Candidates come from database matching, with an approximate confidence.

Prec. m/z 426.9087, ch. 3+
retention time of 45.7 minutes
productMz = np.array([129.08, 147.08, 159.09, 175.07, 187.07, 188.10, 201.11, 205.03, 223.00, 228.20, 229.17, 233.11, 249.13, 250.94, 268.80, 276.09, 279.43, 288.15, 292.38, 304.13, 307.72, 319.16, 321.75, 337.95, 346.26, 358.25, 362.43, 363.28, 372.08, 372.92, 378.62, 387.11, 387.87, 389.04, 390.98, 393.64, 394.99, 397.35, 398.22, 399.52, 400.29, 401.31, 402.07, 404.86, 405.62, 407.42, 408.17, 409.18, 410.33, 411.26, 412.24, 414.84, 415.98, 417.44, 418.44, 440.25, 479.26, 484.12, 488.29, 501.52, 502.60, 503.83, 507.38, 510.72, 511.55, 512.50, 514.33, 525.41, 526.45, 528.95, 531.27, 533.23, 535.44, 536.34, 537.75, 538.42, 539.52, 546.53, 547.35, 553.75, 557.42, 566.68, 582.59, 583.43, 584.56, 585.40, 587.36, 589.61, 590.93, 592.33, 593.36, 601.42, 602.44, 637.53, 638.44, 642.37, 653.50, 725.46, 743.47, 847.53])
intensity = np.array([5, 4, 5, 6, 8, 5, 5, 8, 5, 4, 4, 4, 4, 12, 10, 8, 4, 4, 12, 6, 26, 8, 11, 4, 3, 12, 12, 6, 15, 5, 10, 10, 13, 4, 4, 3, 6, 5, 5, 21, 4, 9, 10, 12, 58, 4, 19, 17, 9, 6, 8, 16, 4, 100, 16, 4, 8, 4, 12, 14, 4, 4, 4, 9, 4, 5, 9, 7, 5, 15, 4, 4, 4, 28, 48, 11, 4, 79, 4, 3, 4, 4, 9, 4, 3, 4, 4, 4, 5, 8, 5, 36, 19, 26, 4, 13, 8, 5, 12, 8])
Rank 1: GM[Oxidation]VKPITLFEK (0.99)
Chemical formula: C59H99N13O16S | Monoisotopic mass: 1277.7053 Da | Precursor error: -0.8 ppm | Intensity explained: 22% | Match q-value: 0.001 | Order taken from the database: G1-M2, P5-I6, L8-E10
Peak labels: 537.75 y9^2, 536.34 y4, 637.53 y5, 372.08 b7^2, 528.95 y9-H2O^2, 642.37 b6, 488.29 y8^2, 743.47 b7, 321.75 b6^2, 268.80 y4^2, 319.16 y5^2, 187.07 b2-H2O, 205.03 b2, 847.53 y7, 304.13 b3, 638.44 y5 13C, 147.08 y1

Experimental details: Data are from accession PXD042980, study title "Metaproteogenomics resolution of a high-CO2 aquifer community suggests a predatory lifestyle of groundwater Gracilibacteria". Sample conditions: organism: groundwater microbial community; material: filtered groundwater biomass; setting: high-CO2 cold-water geyser groundwater; extract: SDS protein extract, in-gel tryptic digest. The proteins were cleaved with trypsin. Precursors were fragmented using CID; instrument: LTQ Orbitrap Elite. Fragments were measured at unit resolution, so match them within 0.5 m/z.